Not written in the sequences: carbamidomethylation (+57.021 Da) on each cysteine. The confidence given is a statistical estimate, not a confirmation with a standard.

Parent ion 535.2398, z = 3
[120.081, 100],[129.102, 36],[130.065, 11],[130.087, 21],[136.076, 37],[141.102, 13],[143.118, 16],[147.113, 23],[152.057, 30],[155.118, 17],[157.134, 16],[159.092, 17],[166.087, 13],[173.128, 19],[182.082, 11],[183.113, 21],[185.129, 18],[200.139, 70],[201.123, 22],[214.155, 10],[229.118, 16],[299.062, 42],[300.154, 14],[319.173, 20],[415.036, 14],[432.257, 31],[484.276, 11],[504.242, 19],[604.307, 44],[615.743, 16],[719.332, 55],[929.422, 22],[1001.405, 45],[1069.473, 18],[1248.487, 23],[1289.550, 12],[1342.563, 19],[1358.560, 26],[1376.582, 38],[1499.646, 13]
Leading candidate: NISFTVWDVGGQDK, carrying a calcium ion in place of two protons (+37.947 Da) at an undetermined site
Assignment confidence: toss-up
Fragment assignments: y1 (147.113) | y5 (504.242) | y11 (1289.550) | y12 (1376.582) | b8 (1001.405) | y1-H2O (129.102) | y1-NH3 (130.087) | y12-H2O (1358.560) | a2 (200.139) | immonium F (120.081) | immonium W (159.092)

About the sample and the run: The origin of the sample is Mus musculus. Sample details: strain: NOD; material: pancreatic islets. The enzyme used for digestion was trypsin. The experiment used timsTOF as its mass spectrometer. Fragment m/z values are singly charged equivalents where a charge could be assigned, and as recorded otherwise.